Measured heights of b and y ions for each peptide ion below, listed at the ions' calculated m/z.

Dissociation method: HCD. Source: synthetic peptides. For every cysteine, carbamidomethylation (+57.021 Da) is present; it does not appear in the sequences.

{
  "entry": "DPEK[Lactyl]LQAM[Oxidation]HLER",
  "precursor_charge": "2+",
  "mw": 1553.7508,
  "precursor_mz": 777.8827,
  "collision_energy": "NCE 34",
  "peakList": [[175.1190, 0.79, "y1"], [213.0870, 0.32, "b2"], [304.1616, 0.23, "y2"], [342.1296, 0.27, "b3"], [417.2456, 0.26, "y3"], [542.2457, 0.59, "b4"], [554.3045, 0.54, "y4"], [607.3215, 0.26, "y9^2+"], [701.3399, 0.24, "y5"], [720.3692, 0.29, "y11^2+"], [772.3770, 0.47, "y6"], [900.4356, 1.00, "y7"], [1013.5197, 0.39, "y8"], [1213.6357, 0.27, "y9"]]
}

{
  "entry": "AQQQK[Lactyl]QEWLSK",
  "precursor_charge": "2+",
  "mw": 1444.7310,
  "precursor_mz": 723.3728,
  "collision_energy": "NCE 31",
  "peakList": [[147.1128, 0.31, "y1"], [200.1030, 1.00, "b2"], [234.1448, 0.87, "y2"], [328.1616, 0.36, "b3"], [347.2289, 0.70, "y3"], [392.7010, 0.02, "b6^2+"], [456.2201, 0.06, "b4"], [457.2223, 0.04, "b7^2+"], [495.7664, 0.02, "y7^2+"], [533.3082, 0.39, "y4"], [559.7957, 0.04, "y8^2+"], [606.8040, 0.17, "b9^2+"], [623.8250, 0.06, "y9^2+"], [656.3362, 0.09, "b5"], [662.3508, 0.35, "y5"], [784.3948, 0.04, "b6"], [790.4094, 0.75, "y6"], [990.5255, 0.62, "y7"], [1099.5167, 0.02, "b8"], [1212.6007, 0.02, "b9"]]
}

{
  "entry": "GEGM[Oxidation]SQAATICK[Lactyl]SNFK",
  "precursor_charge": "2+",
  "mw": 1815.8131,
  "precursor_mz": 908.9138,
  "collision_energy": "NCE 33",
  "peakList": [[147.1128, 0.38, "y1"], [187.0713, 0.52, "b2"], [244.0928, 1.00, "b3"], [294.1812, 0.29, "y2"], [391.1282, 0.44, "b4"], [408.2242, 0.41, "y3"], [495.2562, 0.85, "y4"], [695.3723, 0.73, "y5"], [835.8611, 0.15, "b15^2+"]]
}

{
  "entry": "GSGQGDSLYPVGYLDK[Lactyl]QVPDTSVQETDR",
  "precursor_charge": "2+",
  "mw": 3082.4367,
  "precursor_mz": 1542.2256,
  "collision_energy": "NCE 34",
  "peakList": [[175.1190, 0.21, "y1"], [520.2361, 0.10, "y4"], [935.4429, 0.25, "y8"], [1147.5226, 1.00, "y10"], [1246.5909, 0.17, "y11"]]
}

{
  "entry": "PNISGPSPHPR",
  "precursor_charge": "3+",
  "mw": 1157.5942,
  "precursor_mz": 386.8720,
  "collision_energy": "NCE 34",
  "peakList": [[136.5895, 0.04, "y2^2+"], [175.1190, 1.00, "y1"], [205.1190, 0.08, "y3^2+"], [212.1030, 0.48, "b2"], [253.6453, 0.18, "y4^2+"], [272.1717, 0.76, "y2"], [325.1870, 0.09, "b3"], [345.6877, 0.10, "y6^2+"], [409.2306, 0.19, "y3"], [506.2834, 0.63, "y4"], [593.3154, 0.27, "y5"], [690.3682, 0.20, "y6"], [747.3896, 0.19, "y7"], [834.4217, 0.53, "y8"]]
}